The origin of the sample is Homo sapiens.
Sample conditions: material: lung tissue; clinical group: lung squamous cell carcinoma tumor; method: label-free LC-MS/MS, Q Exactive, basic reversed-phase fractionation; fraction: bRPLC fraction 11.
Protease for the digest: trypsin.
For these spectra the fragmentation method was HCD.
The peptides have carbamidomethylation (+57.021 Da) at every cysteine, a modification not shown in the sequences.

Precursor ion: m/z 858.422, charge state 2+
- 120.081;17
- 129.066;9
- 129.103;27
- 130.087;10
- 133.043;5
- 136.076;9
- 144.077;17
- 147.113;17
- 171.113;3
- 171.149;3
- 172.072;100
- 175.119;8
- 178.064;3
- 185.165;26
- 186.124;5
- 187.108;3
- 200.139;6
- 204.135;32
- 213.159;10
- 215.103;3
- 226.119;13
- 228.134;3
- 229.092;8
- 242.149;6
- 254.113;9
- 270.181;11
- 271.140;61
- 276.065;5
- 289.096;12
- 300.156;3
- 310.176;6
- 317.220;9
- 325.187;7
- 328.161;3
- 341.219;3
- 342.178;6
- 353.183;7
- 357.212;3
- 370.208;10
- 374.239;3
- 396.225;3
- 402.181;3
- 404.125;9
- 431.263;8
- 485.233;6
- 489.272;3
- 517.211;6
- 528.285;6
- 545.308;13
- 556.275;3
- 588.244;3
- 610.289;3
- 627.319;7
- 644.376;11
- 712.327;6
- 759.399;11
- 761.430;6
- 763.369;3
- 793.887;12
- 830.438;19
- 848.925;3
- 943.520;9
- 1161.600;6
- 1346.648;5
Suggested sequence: (carb)-QVVDCQLADVNNIGK
Match confidence: confident, 99%
Chemical formula: C70H118N22O26S; Calculated monoisotopic mass: 1714.8308 Da; Bonds covered: 13 of 14; Protein: Cytosol aminopeptidase (LAP3, P28838); Residues: 441-455; Taxon: Homo sapiens; Residues whose order the peaks leave open: C5-Q6
Annotated peaks:
129.103  y1-H2O
130.087  y1-NH3
133.043  Imm-C(cam)
144.077  a1
147.113  y1
171.113  IG internal
172.072  b1
186.124  y2-H2O
187.108  y2-NH3
200.139  NI-CO internal
204.135  y2
215.103  VD internal
228.134  NI internal
229.092  NN internal
242.149  QL internal
254.113  b2-NH3
271.140  b2
276.065  DC internal
289.096  CQ internal
300.156  LAD internal
317.220  y3
328.161  VNN internal
342.178  NNI internal
353.183  b3-NH3
370.208  b3
402.181  CQL internal
404.125  DCQ internal
431.263  y4
485.233  b4
517.211  DCQL internal
528.285  y5-NH3
545.308  y5
644.376  y6
759.399  y7
830.438  y8
943.520  y9
1346.648  y12